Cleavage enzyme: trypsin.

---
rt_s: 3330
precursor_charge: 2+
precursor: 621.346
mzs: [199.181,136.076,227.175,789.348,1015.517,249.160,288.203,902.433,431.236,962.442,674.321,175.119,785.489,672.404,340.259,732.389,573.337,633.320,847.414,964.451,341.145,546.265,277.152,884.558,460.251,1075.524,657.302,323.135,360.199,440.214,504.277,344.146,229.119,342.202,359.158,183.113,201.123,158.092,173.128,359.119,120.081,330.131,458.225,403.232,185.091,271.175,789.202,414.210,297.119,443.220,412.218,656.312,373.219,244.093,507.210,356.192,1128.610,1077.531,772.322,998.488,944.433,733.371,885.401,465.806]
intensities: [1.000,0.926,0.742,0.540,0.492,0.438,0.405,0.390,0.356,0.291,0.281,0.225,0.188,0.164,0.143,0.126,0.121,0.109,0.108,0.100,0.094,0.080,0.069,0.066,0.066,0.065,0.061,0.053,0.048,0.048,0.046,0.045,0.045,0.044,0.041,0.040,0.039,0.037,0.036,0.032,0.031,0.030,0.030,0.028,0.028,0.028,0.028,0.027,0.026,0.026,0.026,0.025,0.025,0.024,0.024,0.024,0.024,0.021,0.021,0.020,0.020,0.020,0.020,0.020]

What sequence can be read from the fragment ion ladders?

Precursor (2+) at m/z 621.346: neutral mass 1240.677 Da.

Start at 19.018 (water plus a proton) and follow the y series from the C-terminus:
y1 175.119: +156.101 = R
y3 360.199: +185.080 = tentatively A + N, or G + Q, order unknown
y4 431.236: +71.037 = A
y5 546.265: +115.029 = D
y6 674.321: +128.056 = Q
y7 789.348: +115.027 = D
y8 902.433: +113.085 = L/I
y9 1015.517: +113.084 = L/I
y10 1128.610: +113.093 = L/I
Last y ion to MH+: 113.07 = L/I

b series | from N-terminus | start H+ (1.007):
b2 227.175: +226.168 = possibly L/I + L/I
b3 340.259: +113.084 = L/I

Combined: LLLLDQDA{185.080}R. These steps give only the mass of each gap. Each L may be isoleucine.

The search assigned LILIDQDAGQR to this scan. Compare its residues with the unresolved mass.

- GQ: calculated 185.080, observed 185.080
Peptide mass: 1240.678 Da (calculated).

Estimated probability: 99%
Fragment assignments: 175.119 y1, 360.199 y3, 431.236 y4, 546.265 y5, 674.321 y6, 789.348 y7, 902.433 y8, 1015.517 y9, 1128.610 y10, 227.175 b2, 340.259 b3, 158.092 y1-NH3, 414.210 y4-NH3, 656.312 y6-H2O, 772.322 y7-NH3, 885.401 y8-NH3, 998.488 y9-NH3, 199.181 a2, 201.123 int(ID-CO), 229.119 int(ID), 244.093 int(DQ), 342.202 int(LID), 359.119 int(DQD)
Probably mixed in: YLDDVETDLR (2+), giving 277.152 b2, 288.203 y2, 403.232 y3, 504.277 y4, 507.210 b4, 633.320 y5, 732.389 y6, 847.414 y7, 962.442 y8, 1075.524 y9